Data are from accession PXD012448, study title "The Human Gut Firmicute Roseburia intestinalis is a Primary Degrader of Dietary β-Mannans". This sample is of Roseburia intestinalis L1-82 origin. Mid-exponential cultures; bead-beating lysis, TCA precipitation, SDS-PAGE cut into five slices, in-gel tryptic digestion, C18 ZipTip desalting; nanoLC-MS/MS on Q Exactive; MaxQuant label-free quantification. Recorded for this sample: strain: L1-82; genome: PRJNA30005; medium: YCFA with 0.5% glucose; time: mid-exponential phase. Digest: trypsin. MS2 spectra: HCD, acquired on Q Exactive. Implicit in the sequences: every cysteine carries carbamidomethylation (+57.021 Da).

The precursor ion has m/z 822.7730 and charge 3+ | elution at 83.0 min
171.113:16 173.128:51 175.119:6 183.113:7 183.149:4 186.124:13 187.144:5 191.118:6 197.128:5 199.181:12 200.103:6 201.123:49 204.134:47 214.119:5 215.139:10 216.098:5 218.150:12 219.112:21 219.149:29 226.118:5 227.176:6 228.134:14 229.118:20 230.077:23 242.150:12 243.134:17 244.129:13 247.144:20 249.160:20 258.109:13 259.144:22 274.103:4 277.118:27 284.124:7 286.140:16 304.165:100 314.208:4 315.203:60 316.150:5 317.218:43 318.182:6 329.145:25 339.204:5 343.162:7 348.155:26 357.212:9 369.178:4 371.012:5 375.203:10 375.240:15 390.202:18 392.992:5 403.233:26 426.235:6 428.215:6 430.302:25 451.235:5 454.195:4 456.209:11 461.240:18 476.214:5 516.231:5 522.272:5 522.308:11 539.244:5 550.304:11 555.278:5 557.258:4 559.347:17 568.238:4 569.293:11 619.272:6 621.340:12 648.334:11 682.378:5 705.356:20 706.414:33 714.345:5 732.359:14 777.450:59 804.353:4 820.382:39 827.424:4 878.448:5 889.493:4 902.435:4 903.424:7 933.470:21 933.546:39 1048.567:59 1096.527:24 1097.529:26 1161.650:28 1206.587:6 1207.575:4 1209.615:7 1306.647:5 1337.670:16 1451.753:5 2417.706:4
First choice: GVFVFAQQ[+0.9840]VDNVLDGVAFELLGK
Certainty: toss-up
Other possibilities: GVFVFAQ[+0.9840]QVDNVLDGVAFELLGK (long shot); GVFVFAQQVDN[+0.9840]VLDGVAFELLGK (long shot)
Observed mass: 2465.297 Da
Fragment annotation for the first candidate:
186.124: y2-H2O
204.134: y2
228.134: internal GVA
286.140: internal LDG
304.165: b3
317.218: y3
318.182: internal VFA
329.145: internal AQQ[+0.9840]
343.162: internal DGVA
348.155: internal AFE
375.203: internal GVAF
375.240: a4
390.202: internal FEL
403.233: b4
428.215: internal AQQ[+0.9840]V
430.302: y4
461.240: internal AFEL
476.214: internal FAQQ[+0.9840]
522.308: a5
550.304: b5
559.347: y5
621.340: b6
706.414: y6
777.450: y7
878.448: b8
933.546: y9
1048.567: y10
1161.650: y11
1206.587: b11